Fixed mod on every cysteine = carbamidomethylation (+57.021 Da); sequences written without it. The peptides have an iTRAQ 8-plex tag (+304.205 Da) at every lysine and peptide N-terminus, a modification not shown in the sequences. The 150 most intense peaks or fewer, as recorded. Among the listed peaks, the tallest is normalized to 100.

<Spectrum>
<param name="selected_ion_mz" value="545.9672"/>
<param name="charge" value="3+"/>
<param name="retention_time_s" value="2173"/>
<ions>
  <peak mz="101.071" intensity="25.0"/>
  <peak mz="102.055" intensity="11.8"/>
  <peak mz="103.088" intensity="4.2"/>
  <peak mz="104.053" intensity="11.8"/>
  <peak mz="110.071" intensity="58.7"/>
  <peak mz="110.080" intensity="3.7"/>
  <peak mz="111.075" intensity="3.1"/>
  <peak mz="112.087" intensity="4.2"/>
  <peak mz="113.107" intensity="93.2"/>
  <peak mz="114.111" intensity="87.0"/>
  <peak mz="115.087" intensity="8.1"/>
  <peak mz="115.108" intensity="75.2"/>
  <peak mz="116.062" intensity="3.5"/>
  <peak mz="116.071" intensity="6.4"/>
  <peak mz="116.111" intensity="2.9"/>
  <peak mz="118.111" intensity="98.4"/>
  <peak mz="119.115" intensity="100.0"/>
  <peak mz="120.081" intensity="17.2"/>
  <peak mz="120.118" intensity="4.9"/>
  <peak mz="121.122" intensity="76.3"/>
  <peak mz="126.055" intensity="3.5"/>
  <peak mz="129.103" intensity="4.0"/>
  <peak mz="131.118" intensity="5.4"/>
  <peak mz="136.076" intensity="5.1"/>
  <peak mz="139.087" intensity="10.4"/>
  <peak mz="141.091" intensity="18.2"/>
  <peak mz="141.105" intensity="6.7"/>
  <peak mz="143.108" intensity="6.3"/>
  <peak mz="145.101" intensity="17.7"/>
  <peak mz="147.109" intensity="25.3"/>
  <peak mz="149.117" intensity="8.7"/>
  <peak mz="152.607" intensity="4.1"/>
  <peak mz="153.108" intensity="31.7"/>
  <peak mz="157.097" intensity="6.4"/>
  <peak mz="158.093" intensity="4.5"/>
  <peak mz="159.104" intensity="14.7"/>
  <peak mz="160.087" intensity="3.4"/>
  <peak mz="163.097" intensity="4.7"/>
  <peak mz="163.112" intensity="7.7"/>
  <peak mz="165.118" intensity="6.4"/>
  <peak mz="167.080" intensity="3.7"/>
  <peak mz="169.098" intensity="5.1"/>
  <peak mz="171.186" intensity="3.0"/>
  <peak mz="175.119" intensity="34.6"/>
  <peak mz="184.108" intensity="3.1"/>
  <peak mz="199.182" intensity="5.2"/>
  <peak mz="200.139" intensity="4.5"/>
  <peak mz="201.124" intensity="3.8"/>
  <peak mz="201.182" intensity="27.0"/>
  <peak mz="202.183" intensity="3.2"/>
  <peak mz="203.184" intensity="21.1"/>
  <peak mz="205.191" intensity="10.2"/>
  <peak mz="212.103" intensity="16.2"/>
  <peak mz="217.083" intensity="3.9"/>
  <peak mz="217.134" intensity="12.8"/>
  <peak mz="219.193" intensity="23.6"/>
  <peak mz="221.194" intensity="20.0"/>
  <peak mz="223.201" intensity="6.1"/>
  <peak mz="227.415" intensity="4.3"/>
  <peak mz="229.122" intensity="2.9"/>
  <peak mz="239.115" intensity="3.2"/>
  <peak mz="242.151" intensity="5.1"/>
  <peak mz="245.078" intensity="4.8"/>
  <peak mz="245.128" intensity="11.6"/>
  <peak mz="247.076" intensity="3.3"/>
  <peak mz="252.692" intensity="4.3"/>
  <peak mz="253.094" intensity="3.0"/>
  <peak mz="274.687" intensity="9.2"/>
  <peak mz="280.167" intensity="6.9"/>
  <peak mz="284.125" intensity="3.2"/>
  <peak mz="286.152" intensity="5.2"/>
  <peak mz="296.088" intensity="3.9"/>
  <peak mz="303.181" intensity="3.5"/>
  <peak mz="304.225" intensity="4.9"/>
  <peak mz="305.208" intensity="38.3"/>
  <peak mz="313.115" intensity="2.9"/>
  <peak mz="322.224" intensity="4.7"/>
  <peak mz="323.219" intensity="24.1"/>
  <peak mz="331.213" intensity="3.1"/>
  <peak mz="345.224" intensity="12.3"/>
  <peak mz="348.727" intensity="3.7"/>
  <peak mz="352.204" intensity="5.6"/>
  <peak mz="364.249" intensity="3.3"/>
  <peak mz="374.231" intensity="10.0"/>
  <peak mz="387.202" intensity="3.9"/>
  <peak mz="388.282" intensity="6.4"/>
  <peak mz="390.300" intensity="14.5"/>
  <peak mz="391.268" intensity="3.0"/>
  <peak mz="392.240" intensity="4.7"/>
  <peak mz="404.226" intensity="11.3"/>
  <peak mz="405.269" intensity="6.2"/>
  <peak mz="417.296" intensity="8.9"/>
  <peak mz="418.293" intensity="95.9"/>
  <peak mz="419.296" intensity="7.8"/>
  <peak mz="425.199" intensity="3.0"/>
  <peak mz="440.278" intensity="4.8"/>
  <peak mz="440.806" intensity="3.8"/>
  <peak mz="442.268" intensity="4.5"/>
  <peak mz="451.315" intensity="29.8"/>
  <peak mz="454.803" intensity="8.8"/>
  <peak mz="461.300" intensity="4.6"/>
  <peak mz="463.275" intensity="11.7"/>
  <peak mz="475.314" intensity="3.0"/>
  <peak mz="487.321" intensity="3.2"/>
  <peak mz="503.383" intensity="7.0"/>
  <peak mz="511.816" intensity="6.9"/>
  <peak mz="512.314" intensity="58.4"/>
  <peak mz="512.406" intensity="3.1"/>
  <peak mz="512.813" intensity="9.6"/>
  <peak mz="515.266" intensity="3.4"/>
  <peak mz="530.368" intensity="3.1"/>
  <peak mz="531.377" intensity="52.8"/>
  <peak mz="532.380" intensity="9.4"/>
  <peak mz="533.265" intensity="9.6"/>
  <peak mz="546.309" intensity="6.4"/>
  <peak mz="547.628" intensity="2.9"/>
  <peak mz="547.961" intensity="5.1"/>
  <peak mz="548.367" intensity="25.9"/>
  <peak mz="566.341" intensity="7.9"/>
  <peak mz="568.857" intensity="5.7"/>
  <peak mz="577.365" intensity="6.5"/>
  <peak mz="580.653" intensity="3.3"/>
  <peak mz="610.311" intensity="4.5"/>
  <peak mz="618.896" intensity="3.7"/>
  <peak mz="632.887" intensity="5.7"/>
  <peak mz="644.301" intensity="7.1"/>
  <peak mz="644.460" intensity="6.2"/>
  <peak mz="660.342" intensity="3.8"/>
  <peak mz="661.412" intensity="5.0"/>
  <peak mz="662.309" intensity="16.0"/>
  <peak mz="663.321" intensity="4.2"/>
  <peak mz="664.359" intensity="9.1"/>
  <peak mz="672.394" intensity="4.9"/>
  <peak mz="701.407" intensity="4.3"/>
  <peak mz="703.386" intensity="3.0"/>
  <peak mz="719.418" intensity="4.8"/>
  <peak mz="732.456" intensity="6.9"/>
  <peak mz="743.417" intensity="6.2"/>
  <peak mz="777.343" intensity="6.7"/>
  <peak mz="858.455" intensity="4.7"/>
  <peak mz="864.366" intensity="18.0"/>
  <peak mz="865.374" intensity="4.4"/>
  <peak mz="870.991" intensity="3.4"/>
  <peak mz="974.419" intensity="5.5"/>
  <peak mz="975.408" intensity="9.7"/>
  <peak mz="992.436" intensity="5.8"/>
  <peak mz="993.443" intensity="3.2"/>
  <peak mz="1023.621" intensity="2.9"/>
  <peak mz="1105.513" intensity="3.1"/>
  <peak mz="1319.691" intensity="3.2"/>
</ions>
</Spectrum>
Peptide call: ILIQSDEETQR
Certainty: confident, 99%
Alternative assignments: none in contention
Modifications: only the fixed ones
Chemical formula: C62[13C]7H118N19[15N]O25
Theoretical neutral mass: 1634.8782 Da
Precursor mass error: +0.9 ppm
Bonds covered: 10 of 10
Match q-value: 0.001
Protein: Uracil phosphoribosyltransferase homolog (UPRT, A0A452EWX8)
Protein's organism: Capra hircus
Precursor neutral mass: 1634.880 Da
Fragment ions: [(101.07, "immonium Q"), (102.06, "immonium E"), (112.09, "immonium R-17"), (113.11, "tag reporter"), (114.11, "tag reporter"), (115.11, "tag reporter"), (116.11, "tag reporter"), (118.11, "tag reporter"), (119.12, "tag reporter"), (120.12, "tag reporter"), (121.12, "tag reporter"), (158.09, "y1-17"), (175.12, "y1"), (286.15, "y2-17"), (303.18, "y2"), (387.20, "y3-17"), (390.30, "a1"), (404.23, "y3"), (418.29, "b1"), (419.30, "b1 isotope"), (442.27, "internal LIQS"), (503.38, "a2"), (531.38, "b2"), (532.38, "b2 isotope"), (533.27, "y4"), (644.30, "y5-18"), (644.46, "b3"), (662.31, "y5"), (777.34, "y6"), (864.37, "y7"), (865.37, "y7 isotope"), (974.42, "y8-18"), (975.41, "y8-17"), (992.44, "y8"), (993.44, "y8 isotope"), (1105.51, "y9")]

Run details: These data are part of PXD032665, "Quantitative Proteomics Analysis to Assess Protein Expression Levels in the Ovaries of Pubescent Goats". The sample originates from Capra hircus. Experimental condition: strain: Anhui white goat; material: ovary; itraq mix: prepubertal and pubertal ovaries. Proteins were cut into peptides with trypsin. The instrument used was Q Exactive HF.